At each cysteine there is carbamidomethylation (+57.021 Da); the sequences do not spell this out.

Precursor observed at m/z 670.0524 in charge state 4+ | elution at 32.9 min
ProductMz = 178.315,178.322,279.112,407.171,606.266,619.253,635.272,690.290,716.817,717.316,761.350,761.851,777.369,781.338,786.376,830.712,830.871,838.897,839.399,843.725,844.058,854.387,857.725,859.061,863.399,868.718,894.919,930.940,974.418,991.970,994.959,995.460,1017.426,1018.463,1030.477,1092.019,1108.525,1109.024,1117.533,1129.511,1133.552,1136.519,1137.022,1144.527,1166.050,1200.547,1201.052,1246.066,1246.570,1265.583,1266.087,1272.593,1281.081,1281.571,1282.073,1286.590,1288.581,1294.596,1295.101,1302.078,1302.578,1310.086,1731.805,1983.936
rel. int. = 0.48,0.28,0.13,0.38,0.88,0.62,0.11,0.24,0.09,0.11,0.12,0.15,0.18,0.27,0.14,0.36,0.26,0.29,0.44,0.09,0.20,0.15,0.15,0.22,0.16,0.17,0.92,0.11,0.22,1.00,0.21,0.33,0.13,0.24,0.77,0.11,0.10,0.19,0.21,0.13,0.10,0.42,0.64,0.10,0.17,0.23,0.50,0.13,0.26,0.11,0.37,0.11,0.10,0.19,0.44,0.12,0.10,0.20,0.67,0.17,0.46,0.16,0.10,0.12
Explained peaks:
- 635.272: y4+
- 1133.552: y9+
- 761.350: y12++
- 839.399: y13++
- 1144.527: y20++
- 1288.581: y22++
- 619.253: z4+
- 690.290: z5+
- 1018.463: z8+
- 1117.533: z9+
- 1246.570: z10+
- 1136.519: z20++
- 1200.547: z21++
- 279.112: c2+
- 407.171: c3+
- 606.266: c6+
- 1017.426: c10+
- 1272.593: c12+
- 716.817: c13++
- 781.338: c14++
- 830.871: c15++
- 894.919: c16++
- 994.959: c18++
- 1030.477: c19++
- 1108.525: c20++
- 777.369: c21+++
- 830.712: c22+++
- 717.316: c13++ M+1
- 761.851: y12++ M+1
- 995.460: c18++ M+1
- 1109.024: c20++ M+1
- 1137.022: z20++ M+1
- 1201.052: z21++ M+1
Sequence: TCQAAGCPPGRVCEVKAEARNCW
Certainty: 99%
Mods: only the fixed ones
Molecular formula: C108H173N37O35S4
Mass error: +1.0 ppm
Explained intensity: 57%
Bond coverage: 16 of 22
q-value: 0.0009
From protein: IgGFc-binding protein (FCGBP, Q9Y6R7)
Location: 5207-5229
Precursor neutral mass: 2676.180 Da
Order not fixed by the main ion series: A4-G6, C7-G10, A17-E18

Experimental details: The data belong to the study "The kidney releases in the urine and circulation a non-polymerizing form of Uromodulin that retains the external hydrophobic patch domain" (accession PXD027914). Sample origin: Homo sapiens. Sample conditions: method: Orbitrap Fusion Lumos, chymotrypsin digest, EThcD. Protein digestion was performed with chymotrypsin. Peptides were fragmented with EThcD.